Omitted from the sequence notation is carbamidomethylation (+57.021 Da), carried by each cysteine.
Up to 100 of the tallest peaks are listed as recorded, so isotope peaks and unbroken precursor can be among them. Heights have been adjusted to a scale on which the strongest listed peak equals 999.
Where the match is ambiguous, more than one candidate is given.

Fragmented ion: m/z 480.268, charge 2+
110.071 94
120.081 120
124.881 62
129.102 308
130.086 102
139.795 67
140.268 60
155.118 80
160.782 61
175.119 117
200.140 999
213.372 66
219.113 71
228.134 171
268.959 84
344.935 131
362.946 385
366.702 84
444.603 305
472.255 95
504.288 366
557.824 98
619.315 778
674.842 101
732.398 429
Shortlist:
1. NLIDKNSR [98%]
Modified residues: none
Explained intensity: 56%
Cleavages seen: 4 of 7
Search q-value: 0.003
Protein: Molybdate ABC transporter substrate-binding protein (yvgL, A0A0B7GW14)
Location: 95-102
Matched peaks: y1 (175.12), a2 (200.14), b2 (228.13), y6++ (366.70), y4 (504.29), y5 (619.32), y6 (732.40)

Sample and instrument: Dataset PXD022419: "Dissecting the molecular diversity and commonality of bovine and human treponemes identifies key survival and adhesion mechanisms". Experimental condition: material: cell pellet. Enzyme: trypsin. Instrument of acquisition: Q Exactive.